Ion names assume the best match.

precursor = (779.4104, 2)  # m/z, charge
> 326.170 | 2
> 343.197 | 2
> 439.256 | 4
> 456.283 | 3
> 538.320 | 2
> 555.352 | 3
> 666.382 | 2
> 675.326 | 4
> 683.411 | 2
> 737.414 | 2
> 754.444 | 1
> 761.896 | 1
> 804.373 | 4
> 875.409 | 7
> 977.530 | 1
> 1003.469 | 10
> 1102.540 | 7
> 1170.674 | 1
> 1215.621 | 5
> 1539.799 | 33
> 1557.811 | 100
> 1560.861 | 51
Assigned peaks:
675.326  y7
804.373  y8
875.409  y9
1003.469  y10
1102.540  y11
1215.621  y12
343.197  b2
456.283  b3
555.352  b4
683.411  b5
754.444  b6
326.170  b2-NH3
439.256  b3-NH3
538.320  b4-NH3
666.382  b5-NH3
737.414  b6-NH3
1557.811  precursor
Possible sequences:
1. QK(hib)IVQAEGEAEAAK - 40%
2. none of these - 60%
Observed mass: 1556.806 Da

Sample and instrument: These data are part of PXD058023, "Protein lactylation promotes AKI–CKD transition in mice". Taxonomy: Mus musculus. Experimental condition: material: kidney. Proteins were digested with trypsin. Measured on timsTOF Pro. The software merged each recognised isotope cluster into one peak at charge 1.